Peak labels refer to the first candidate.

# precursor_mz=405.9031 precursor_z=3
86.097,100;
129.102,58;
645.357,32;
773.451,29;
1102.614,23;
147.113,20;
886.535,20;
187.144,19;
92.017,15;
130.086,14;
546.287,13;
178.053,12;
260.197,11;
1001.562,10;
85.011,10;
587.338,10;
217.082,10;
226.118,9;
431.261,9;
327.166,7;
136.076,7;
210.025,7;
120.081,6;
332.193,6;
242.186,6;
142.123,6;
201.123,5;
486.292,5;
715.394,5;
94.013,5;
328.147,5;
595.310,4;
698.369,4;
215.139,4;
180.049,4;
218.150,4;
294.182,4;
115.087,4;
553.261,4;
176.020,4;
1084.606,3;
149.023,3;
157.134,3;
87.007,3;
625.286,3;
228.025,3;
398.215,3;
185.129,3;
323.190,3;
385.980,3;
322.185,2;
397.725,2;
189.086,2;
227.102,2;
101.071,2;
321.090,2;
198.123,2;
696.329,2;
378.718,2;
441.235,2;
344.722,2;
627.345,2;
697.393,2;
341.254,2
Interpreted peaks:
- 147.113: y1 +K
- 218.150: y2 +A
- 332.193: y3 +N
- 431.261: y4 +V
- 546.287: y5 +D
- 645.357: y6 +V
- 773.451: y7 +K
- 886.535: y8 +L
- 1001.562: y9 +D
- 1102.614: y10 +T
- 215.139: b2 +IT
- 129.102: y1-H2O
- 130.086: y1-NH3
- 201.123: y2-NH3
- 627.345: y6-H2O
- 378.718: y7-NH3²⁺
- 1084.606: y10-H2O
- 187.144: a2
- 189.086: int(TD-CO)
- 217.082: int(TD)
- 242.186: int(LK)
- 341.254: int(LKV)
- 86.097: Imm-L/I
Potential peptides:
- ITDLKVDVNAK, 99%
Modified residues: none | Precursor mass error: +0.3 ppm | Matched intensity: 67% | Cleavages seen: 10 of 10 | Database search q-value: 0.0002 | Species: Flavobacterium johnsoniae | Observed mass: 1214.687 Da | Stretches of unproven order: none

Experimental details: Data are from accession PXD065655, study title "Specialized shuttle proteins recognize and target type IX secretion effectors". The sample was taken from Flavobacterium johnsoniae. Conditions of this sample: strain: CJ1827 (streptomycin-resistant derivative of ATCC 17061); material: cell lysate; medium: Casitone Yeast Extract (CYE); extract: anti-GFP co-immunoprecipitation after DSSO cross-linking. The digesting enzyme was trypsin. MS/MS acquired on Q Exactive Plus. Peaks come from MaxQuant's processed lists, in which most multiply charged fragments are given as 1+.